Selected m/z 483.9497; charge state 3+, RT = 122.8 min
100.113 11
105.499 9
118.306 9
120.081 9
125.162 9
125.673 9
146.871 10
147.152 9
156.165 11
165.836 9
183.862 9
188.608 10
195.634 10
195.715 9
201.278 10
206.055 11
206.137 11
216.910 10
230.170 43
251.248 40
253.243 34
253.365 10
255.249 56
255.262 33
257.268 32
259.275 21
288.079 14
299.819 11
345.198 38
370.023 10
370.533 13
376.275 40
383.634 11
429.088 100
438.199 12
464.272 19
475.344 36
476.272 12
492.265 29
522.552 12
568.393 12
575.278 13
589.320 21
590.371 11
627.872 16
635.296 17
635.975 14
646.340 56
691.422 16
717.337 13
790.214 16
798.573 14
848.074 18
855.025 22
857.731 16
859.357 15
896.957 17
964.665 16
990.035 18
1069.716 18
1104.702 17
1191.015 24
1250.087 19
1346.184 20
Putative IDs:
#1 [+229.1629]-DFPGLTDVK[+229.1629] [almost certain]
Chemical formula: C61[13C]8H110N12[15N]2O19; Precursor mass error: -0.6 ppm; Explained intensity: 26%; Backbone bonds with an ion: 8 of 8; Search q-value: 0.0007; Source protein: Thioredoxin domain-containing protein 5 (A0A3Q2FDT6); Location: 346-354; Measured neutral mass: 1448.827 Da
Identified fragments: y1 at 376.275; y2 at 475.344; y3 at 590.371; y4 at 691.422; b1 at 345.198; b2 at 492.265; b3 at 589.320; b4 at 646.340; a2 at 464.272; imm F at 120.081; cleaved tag at 230.170

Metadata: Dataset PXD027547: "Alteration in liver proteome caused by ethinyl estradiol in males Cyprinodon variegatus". Taxon: Cyprinodon variegatus. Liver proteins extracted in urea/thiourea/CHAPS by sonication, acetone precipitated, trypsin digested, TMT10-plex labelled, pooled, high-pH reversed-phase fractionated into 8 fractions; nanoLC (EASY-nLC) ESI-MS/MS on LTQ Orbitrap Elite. Sample details: run type: fraction series; material: liver; sex: male; TMT mix: 5 ethinyl estradiol 100 ng/L pools and 5 solvent control (DMSO) pools; time: 7 days exposure. Digestion enzyme: trypsin. MS used: LTQ Orbitrap Elite.